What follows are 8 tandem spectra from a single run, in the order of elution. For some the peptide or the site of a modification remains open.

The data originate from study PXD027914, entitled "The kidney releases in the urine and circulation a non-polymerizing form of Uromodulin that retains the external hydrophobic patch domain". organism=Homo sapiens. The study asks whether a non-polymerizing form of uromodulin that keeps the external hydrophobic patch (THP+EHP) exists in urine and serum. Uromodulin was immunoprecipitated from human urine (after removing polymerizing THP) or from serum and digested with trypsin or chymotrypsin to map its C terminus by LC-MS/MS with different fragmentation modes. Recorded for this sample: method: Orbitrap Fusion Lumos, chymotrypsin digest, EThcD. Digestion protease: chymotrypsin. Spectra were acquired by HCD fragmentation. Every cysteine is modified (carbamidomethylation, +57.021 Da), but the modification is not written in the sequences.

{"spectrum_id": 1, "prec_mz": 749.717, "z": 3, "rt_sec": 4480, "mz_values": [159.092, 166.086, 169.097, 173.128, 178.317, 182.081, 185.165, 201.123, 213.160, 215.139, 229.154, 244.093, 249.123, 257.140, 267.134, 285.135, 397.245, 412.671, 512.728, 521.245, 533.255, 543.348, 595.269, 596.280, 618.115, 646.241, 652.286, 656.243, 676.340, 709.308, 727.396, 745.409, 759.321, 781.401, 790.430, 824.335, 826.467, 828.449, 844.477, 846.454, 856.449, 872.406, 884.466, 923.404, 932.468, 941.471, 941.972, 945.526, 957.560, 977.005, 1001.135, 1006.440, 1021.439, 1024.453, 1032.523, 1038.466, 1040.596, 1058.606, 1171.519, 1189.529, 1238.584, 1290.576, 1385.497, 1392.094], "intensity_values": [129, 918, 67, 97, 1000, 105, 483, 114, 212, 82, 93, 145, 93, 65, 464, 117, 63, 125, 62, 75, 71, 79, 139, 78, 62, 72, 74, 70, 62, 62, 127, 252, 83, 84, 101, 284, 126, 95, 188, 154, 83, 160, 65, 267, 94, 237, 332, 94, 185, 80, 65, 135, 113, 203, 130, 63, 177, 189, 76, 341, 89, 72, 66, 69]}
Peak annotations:
166.086  y(1)
185.165  a(2)
267.134  y(2)
1189.529  y(11)
941.972  b(18)++ isotope
745.409  b(7)
941.471  b(18)++
213.160  b(2)
1058.606  b(10)
844.477  b(8)
957.560  b(9)
1040.596  b(10)-H2O
595.269  y(11)++
1032.523  b(20)-H2O++
727.396  b(7)-H2O
826.467  b(8)-H2O
201.123  int(LS)
1021.439  y(9)
173.128  int(LS-CO)
932.468  b(18)-H2O++
249.123  y(2)-H2O
215.139  int(LT)
1171.519  y(11)-H2O
1290.576  y(12)
169.097  int(PA)
Possible identities:
1) VLSSEKTVLTPATN[Deamidated]HMGNVTF [0.65]
2) VLSSEKTVLTPATNHMGN[Deamidated]VTF [0.30]
Too few site-determining ions to place the modification firmly.

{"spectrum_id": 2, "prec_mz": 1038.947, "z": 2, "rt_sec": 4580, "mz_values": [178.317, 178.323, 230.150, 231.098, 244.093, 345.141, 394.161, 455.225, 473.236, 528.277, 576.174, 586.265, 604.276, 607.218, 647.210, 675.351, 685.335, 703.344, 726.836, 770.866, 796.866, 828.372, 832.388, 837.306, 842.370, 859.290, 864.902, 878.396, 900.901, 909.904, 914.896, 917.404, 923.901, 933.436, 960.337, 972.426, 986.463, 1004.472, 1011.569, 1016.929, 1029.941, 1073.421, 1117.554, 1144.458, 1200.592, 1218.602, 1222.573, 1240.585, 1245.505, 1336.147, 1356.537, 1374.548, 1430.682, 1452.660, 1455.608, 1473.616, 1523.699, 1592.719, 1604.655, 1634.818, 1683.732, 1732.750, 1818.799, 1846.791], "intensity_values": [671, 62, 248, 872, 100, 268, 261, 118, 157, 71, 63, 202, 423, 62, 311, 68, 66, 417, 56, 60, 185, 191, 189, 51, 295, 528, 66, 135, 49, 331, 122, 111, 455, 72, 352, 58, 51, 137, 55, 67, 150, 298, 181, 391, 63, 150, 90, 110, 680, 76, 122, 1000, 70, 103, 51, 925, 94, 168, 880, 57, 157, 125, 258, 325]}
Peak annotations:
1374.548  y(12)
1473.616  y(13)
1604.655  y(14)
231.098  y(2)
1245.505  y(11)
859.290  y(7)
923.901  b(17)++
604.276  b(6)
703.344  b(7)
1144.458  y(10)
960.337  y(8)
1846.791  b(17)
1073.421  y(9)
842.370  b(16)++
345.141  b(4)
394.161  y(3)
1818.799  a(17)
230.150  int(TK)
586.265  b(6)-H2O
832.388  b(8)
1117.554  b(11)
1683.732  b(16)
473.236  b(5)
1218.602  b(12)
1029.941  precursor-H2O++
1004.472  b(10)
1732.750  y(15)
914.896  b(17)-H2O++
1356.537  y(12)-H2O
455.225  b(5)-H2O
917.404  y(16)++
1452.660  b(14)
244.093  b(3)
1523.699  b(15)
933.436  b(9)
675.351  a(7)
685.335  b(7)-H2O
1200.592  b(12)-H2O
607.218  y(5)-H2O
972.426  b(18)++
726.836  b(14)++
1455.608  y(13)-H2O
986.463  b(10)-H2O
Possible identities:
1) GGETKMVETALTPDACYPD + a sodium ion in place of a proton (+21.982 Da) (site open) [0.90]

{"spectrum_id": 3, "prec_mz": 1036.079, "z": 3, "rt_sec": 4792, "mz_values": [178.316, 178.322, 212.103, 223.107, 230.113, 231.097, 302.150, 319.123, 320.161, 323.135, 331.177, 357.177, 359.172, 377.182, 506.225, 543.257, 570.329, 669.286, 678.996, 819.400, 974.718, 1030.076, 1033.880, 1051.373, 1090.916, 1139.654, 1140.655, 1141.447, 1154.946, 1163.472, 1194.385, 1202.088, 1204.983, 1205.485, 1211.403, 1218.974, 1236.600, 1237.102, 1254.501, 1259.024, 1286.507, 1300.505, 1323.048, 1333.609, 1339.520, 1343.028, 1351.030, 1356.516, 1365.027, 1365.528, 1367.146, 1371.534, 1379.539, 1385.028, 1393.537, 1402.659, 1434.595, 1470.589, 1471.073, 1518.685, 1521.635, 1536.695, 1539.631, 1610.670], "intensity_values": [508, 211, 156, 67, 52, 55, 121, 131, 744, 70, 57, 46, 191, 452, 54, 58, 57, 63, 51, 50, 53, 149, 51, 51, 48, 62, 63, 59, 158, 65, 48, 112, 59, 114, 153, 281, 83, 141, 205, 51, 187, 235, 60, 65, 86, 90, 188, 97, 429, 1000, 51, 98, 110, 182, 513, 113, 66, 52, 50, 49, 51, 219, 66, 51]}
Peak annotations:
1365.528  b(21)++ isotope
320.161  y(3)
1393.537  b(22)++
377.182  y(4)
1365.027  b(21)++
1218.974  b(19)++
1300.505  b(20)++
1536.695  y(13)
359.172  y(4)-H2O
1385.028  b(22)-NH3++
1154.946  b(18)++
212.103  int(GPG)
1211.403  b(9)
1030.076  precursor-NH3+++
319.123  a(2)
302.150  y(3)-H2O
1371.534  y(23)-NH3++
1356.516  b(21)-NH3++
223.107  y(2)
669.286  y(6)
506.225  y(5)
1051.373  b(8)
1033.880  b(16)++
1518.685  y(13)-H2O
1194.385  b(9)-NH3
Possible identities:
1) CWDECRGSCPTCPEDRLEQYEGPGF selected as M+1 [0.90]

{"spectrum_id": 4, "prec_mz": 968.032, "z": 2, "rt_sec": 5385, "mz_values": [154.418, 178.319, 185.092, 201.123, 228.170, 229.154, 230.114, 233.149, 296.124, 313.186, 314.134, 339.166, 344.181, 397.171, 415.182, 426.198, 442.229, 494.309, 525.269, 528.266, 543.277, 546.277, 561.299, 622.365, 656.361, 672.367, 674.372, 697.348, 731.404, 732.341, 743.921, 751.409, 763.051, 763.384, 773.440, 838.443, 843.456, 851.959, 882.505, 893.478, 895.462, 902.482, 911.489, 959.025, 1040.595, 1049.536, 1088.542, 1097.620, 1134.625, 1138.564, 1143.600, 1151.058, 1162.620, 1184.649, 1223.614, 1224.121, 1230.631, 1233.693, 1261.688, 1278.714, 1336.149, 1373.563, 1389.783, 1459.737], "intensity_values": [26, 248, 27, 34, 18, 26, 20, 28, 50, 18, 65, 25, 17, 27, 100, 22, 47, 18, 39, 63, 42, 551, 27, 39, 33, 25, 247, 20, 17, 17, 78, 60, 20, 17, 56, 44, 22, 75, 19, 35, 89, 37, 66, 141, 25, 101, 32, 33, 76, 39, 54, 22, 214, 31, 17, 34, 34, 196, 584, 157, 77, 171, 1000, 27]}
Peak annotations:
1389.783  b(13)
1261.688  b(12)
546.277  y(5)
674.372  y(6)
1162.620  b(11)
1233.693  a(12)
959.025  precursor-H2O++
1049.536  b(10)
415.182  int(PSET)
895.462  b(8)
743.921  b(14)++
1134.625  a(11)
851.959  b(16)++
314.134  int(PSE)
528.266  y(5)-H2O
751.409  b(6)
773.440  y(7)
296.124  int(PSE-H2O)
442.229  int(KPSE)
838.443  b(7)
525.269  b(10)++
622.365  b(5)
902.482  b(17)++
893.478  b(17)-H2O++
656.361  y(6)-H2O
1097.620  y(11)
1184.649  y(12)
233.149  y(2)
185.092  int(PS)
1040.595  y(10)
228.170  int(VK)
313.186  int(KPS)
494.309  b(4)
344.181  y(3)-H2O
Possible identities:
1) RLQ[Ammonia-loss]LQESGPGLVKPSETL [0.55]
2) RLQLQ[Ammonia-loss]ESGPGLVKPSETL [0.15]
Too few site-determining ions to place the modification firmly.

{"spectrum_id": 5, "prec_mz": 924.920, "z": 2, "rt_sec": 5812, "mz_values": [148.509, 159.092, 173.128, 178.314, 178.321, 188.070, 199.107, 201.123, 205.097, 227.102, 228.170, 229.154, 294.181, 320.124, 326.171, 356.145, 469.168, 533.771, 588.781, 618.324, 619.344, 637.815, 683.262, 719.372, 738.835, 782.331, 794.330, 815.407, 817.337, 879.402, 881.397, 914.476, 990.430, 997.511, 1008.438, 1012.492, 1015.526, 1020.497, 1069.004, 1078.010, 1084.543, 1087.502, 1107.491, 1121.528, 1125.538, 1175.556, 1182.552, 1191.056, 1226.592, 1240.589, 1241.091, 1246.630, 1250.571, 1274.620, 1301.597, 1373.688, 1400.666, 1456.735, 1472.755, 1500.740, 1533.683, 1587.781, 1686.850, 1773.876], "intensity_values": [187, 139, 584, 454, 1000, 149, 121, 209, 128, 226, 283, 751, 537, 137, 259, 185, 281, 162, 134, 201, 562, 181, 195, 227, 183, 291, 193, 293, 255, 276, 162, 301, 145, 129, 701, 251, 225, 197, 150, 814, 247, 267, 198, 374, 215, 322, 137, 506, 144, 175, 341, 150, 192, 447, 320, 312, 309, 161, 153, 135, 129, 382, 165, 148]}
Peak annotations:
1008.438  y(8)
173.128  a(2)
1121.528  y(9)
879.402  y(7)
719.372  y(6)
201.123  b(2)
618.324  y(5)
1250.571  y(10)
356.145  int(PEE)
738.835  y(12)++
881.397  y(15)++
990.430  y(8)-H2O
159.092  imm. W
320.124  y(2)
1533.683  y(13)
205.097  y(1)
Possible identities:
1) SLDGPEEIECTKLGN[Deamidated]W [0.99]

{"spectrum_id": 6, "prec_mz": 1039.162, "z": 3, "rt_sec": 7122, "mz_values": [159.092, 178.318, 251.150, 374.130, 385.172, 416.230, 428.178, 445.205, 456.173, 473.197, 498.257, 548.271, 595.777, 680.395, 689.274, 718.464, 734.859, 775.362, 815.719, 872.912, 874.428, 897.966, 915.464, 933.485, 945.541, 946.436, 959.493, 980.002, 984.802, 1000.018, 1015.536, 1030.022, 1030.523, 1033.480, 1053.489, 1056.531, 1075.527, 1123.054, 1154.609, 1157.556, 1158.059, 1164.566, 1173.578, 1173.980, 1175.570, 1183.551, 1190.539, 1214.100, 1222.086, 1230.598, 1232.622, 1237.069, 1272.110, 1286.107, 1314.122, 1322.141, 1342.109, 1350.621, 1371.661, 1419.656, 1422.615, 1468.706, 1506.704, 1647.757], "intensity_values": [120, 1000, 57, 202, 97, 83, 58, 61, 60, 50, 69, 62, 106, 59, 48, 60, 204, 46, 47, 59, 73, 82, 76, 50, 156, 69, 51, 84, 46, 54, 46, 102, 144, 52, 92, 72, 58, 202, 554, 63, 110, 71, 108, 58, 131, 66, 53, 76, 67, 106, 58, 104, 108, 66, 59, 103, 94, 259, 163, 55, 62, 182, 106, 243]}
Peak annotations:
1350.621  b(25)++
1647.757  b(15)
734.859  y(13)++
374.130  b(4)
1468.706  y(13)
1371.661  y(12)
1158.059  y(20)++ isotope
1322.141  y(23)++
1342.109  b(25)-NH3++
416.230  y(3)
1214.100  y(21)++
1056.531  y(18)++
1286.107  b(24)++
1157.556  y(20)++
1422.615  b(13)
445.205  a(5)
456.173  b(5)-NH3
872.912  b(16)++
1033.480  precursor-NH3+++
473.197  b(5)
689.274  b(7)
Possible identities:
1) SGNDVTDISDDRFPKPPEIAN[Ammonia-loss]GYVEHLF [0.35]

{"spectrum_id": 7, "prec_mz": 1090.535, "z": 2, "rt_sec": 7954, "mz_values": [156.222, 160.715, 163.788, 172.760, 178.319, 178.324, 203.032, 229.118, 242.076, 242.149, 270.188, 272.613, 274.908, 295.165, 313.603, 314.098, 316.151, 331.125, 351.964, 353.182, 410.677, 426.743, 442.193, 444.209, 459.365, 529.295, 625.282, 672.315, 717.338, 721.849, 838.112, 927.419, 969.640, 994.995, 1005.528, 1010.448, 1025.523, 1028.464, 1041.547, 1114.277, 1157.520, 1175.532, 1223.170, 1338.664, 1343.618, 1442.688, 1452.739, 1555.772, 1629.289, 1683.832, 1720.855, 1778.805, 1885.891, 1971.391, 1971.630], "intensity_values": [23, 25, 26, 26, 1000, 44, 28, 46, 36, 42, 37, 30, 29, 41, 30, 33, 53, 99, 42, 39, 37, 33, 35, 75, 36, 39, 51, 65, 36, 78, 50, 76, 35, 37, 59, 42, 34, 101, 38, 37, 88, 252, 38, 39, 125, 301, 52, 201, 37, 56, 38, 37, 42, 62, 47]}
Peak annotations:
1442.688  b(15)
1175.532  b(12)
1555.772  b(16)
1343.618  b(14)
1028.464  b(11)
331.125  int(QSD)
1157.520  b(12)-H2O
721.849  b(15)++
927.419  b(10)
444.209  int(LQSD)
672.315  b(14)++
1005.528  y(9)
1683.832  b(17)
316.151  int(SDL)
625.282  y(5)
229.118  int(DL)
1885.891  b(19)
242.149  int(LQ)
1010.448  b(11)-H2O
295.165  y(2)
1720.855  y(16)
242.076  b(3)-H2O
442.193  b(5)-H2O
Possible identities:
1) N[Deamidated]SGSLSSGVHTFPAVLQSDLY [0.85]

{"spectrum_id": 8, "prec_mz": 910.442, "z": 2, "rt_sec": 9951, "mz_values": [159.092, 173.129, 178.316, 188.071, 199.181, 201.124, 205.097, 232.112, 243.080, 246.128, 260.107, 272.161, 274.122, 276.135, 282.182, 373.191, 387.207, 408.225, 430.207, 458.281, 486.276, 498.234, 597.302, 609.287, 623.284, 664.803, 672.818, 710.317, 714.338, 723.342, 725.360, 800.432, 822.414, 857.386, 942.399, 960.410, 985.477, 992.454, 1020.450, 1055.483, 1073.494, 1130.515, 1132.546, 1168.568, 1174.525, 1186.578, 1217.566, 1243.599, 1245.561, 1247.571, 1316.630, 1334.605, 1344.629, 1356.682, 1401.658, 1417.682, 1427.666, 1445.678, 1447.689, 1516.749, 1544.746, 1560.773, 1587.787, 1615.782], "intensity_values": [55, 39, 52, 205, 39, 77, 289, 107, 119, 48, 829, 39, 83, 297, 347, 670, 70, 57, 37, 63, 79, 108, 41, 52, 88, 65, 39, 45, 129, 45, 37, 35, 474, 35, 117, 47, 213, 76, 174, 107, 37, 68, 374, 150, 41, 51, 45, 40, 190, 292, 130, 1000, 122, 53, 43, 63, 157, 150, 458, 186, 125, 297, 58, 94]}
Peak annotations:
1334.605  y(12)
260.107  b(2)
373.191  b(3)
1447.689  y(13)
1560.773  y(14)
276.135  y(2)
1247.571  y(11)
205.097  y(1)
1245.561  b(11)
1516.749  a(14)
1020.450  b(8)
1427.666  b(13)-H2O
1445.678  b(13)
1316.630  a(12)
1544.746  b(14)
1344.629  b(12)
232.112  a(2)
1615.782  b(15)
274.122  int(CL)
486.276  b(4)
201.124  int(IS)
992.454  a(8)
387.207  int(CLI)
1417.682  a(13)
458.281  a(4)
1587.787  a(15)
159.092  imm. W
246.128  int(CL-CO)
1217.566  a(11)
710.317  b(6)
1174.525  b(10)
173.129  int(IS-CO)
272.161  int(AVT)
800.432  y(8)
857.386  b(7)
Possible identities:
1) VCLISDFYPGAVTVAW + a sodium ion in place of a proton (+21.982 Da) (site open) [0.90]